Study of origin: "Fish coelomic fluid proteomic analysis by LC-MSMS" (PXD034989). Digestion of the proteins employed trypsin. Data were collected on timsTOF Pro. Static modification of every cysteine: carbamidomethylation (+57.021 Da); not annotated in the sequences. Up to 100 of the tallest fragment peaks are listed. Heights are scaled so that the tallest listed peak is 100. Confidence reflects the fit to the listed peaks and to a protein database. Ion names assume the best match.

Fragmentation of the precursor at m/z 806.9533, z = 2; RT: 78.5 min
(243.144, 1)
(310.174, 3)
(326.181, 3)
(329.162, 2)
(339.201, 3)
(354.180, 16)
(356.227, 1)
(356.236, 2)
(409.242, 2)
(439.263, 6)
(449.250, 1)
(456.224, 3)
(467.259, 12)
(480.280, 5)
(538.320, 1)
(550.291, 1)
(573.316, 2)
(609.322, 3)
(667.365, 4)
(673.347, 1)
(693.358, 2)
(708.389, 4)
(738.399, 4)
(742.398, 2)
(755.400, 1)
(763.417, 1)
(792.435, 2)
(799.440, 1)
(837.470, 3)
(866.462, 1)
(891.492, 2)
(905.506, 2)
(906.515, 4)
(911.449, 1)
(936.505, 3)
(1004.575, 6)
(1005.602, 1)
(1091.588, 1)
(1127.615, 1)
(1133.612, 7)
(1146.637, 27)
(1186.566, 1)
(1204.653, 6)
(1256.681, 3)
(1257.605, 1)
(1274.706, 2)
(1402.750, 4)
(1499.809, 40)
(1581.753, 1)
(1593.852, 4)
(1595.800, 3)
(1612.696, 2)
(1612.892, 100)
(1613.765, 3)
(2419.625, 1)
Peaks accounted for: 310.174 y2; 409.242 y3; 480.280 y4; 609.322 y5; 708.389 y6; 936.505 y8; 1146.637 y10; 1274.706 y11; 1402.750 y13; 1499.809 y14; 339.201 b4; 467.259 b5; 905.506 b9; 1004.575 b10; 1133.612 b11; 1204.653 b12; 1256.681 y11-H2O; 449.250 b5-H2O; 439.263 a5; 1612.892 parent; 538.320 int(PLEVV); 667.365 int(PLEVVE)
Possible sequences:
- LPGAQPLEVVEAVYK: 99%
Mods: none | Elemental formula: C75H121N17O22 | Share of listed intensity explained: 76% | Bond coverage: 10 of 14 | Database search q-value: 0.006 | Precursor neutral mass: 1611.892 Da | Stretches of unproven order: G3-A4, P6-L7, E8-V9, Y14-K15